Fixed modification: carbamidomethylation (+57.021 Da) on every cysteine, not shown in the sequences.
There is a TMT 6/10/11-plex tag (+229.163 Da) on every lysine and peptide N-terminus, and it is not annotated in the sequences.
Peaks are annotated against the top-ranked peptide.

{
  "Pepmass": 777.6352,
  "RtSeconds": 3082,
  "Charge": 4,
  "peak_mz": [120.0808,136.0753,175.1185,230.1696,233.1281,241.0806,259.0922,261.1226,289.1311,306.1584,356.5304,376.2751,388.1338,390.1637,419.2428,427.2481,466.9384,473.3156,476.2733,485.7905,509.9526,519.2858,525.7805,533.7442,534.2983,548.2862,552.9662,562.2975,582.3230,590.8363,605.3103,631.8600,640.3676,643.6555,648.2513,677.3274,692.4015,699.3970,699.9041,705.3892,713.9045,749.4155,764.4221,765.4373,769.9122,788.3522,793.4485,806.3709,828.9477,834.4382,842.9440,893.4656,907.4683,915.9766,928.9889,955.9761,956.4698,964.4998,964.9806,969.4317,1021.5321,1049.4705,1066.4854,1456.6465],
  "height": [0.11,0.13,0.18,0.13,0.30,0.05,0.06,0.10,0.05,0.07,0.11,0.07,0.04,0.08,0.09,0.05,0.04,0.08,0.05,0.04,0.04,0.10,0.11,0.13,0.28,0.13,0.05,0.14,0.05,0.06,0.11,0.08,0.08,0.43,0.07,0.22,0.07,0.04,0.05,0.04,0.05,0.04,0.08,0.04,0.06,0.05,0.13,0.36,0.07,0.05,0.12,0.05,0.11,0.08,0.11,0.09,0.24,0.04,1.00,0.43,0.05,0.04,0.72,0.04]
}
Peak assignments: 964.9806: b14++, 1066.4854: y8+, 969.4317: y7+, 643.6555: b14+++, 806.3709: y6+, 233.1281: internal PY-CO, 534.2983: b7++, 956.4698: b14-NH3++, 677.3274: y5+, 175.1185: y1+, 562.2975: b12+++, 136.0753: Imm-Y, 230.1696: intact tag, 548.2862: y4+, 533.7442: y8++, 842.9440: b12++, 605.3103: b13+++, 120.0808: Imm-F, 356.5304: b7+++, 525.7805: b7-NH3++, 907.4683: b13++, 261.1226: internal PY, 519.2858: b11+++, 419.2428: y3+, 955.9761: b14-H2O++, 390.1637: internal PYE, 640.3676: b9++, 631.8600: b9-NH3++, 648.2513: internal PYEEE, 306.1584: y2+, 590.8363: b8++, 259.0922: internal EE, 769.9122: b11-NH3++, 241.0806: internal EE-H2O, 788.3522: y6-H2O+, 713.9045: b10++, 582.3230: b8-NH3++, 476.2733: b10+++, 427.2481: b9+++, 834.4382: b12-NH3++, 1021.5321: b15++, 289.1311: y2-NH3+, 699.3970: b4+, 705.3892: b10-NH3++, 388.1338: internal EEE
Best match: SRPERPDLVFEEEDLPYEEEIMR - firm, 99%
Theoretical neutral mass: 3106.5120 Da; Error: -0.1 ppm; Share of listed intensity explained: 86%; Bond coverage: 17 of 22; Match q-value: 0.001; Species: Homo sapiens

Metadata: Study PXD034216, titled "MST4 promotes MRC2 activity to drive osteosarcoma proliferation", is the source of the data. The sample was taken from Homo sapiens. Recorded for this sample: strain: SaOS-2; material: osteosarcoma cells; tmt mix: MST4 overexpression and empty vector control, three replicates each. Enzyme: trypsin. Acquisition details: instrument Orbitrap Fusion, fragmentation HCD.